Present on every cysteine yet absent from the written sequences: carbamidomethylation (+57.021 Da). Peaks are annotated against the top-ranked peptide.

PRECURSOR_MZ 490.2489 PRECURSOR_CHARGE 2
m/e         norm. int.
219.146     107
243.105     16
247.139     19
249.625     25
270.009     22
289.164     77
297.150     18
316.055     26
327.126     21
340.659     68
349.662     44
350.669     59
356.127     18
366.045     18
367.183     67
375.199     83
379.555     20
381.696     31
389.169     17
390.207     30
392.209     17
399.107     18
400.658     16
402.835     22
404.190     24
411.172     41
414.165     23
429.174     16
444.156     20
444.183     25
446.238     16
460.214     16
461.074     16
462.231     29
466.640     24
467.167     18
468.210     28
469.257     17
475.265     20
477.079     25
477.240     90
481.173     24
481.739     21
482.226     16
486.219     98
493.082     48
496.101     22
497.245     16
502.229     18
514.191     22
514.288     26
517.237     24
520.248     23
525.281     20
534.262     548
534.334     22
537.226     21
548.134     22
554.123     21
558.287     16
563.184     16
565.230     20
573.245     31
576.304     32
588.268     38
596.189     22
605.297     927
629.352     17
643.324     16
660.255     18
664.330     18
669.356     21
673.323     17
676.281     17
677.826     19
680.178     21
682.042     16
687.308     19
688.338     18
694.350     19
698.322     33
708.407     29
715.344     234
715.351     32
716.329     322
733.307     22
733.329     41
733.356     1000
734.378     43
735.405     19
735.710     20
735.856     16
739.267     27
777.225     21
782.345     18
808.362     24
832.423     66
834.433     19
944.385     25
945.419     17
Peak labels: 219.146 a2, 289.164 y3, 367.183 y8^2, 375.199 b3, 390.207 y4, 446.238 b4, 460.214 y5-17, 477.240 y5, 481.739 precursor-17^2, 517.237 y6-17, 534.262 y6, 588.268 y7-17, 605.297 y7, 673.323 b7-18, 715.351 y8-18, 716.329 y8-17, 733.356 y8, 832.423 y9
Leading candidate: FVQAGSTGGR - near certain, 99%
Precursor error: -5.1 ppm; Explained intensity: 61%; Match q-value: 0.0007; Organism: Caulobacter vibrioides; Specificity: one end was not made by the enzyme; Residues whose order the peaks leave open: G8-R10

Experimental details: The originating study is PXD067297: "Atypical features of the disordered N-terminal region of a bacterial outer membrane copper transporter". The sample originates from Caulobacter vibrioides NA1000. Experimental condition: strain: NA1000; medium: PYE. The protease used was trypsin. Instrument: timsTOF Pro.